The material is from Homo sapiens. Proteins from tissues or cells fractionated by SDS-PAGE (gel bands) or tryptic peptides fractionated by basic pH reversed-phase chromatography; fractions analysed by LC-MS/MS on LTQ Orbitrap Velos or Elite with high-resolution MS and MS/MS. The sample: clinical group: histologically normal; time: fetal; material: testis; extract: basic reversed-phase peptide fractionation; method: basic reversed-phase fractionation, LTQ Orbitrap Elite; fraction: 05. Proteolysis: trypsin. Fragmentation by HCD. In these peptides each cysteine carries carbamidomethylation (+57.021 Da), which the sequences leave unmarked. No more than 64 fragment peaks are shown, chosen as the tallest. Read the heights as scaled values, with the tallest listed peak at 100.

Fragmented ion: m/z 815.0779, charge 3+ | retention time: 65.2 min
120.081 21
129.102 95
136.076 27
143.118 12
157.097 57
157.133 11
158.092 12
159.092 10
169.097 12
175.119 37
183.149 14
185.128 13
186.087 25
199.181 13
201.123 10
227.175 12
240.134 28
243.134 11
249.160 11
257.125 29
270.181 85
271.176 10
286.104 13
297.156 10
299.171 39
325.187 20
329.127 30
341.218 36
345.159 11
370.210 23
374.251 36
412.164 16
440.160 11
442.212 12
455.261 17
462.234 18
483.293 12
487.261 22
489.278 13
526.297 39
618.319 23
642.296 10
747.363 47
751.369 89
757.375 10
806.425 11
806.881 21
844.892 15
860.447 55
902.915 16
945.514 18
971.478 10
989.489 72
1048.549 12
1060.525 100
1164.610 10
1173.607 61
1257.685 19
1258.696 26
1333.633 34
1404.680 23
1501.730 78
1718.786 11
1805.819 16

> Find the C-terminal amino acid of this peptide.
That is arginine (R).

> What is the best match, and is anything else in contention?
  (+43.01)-IIANALSSEPACLAEIEEDKAR: very high, 99%

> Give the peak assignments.
ion	m/z
y9	1060.53
a1	129.10
y13++	751.37
b2	270.18
y13	1501.73
y8	989.49
y10	1173.61
b1	157.10
y7	860.45
y6	747.36
int. IAN	299.17
b5	526.30
y1	175.12
b3	341.22
y3	374.25
y11	1333.63
int. PAC	329.13
int. ANA	257.13
int. AN	186.09
y5	618.32
int. IANA	370.21
y12	1404.68
y14-H2O++	806.88
b4	455.26
y16++	902.92
y4	489.28
int. IA	185.13
int. PA	169.10
int. PACL	442.21
y1-NH3	158.09
int. IA-CO	157.13
int. EI	243.13
int. ACL	345.16
int. PACLAE	642.30
y8-H2O	971.48
int. LS	201.12

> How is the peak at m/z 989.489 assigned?
m/z 989.489 is identified as y8, representing the last 8 residues (EIEEDKAR), charge 1+.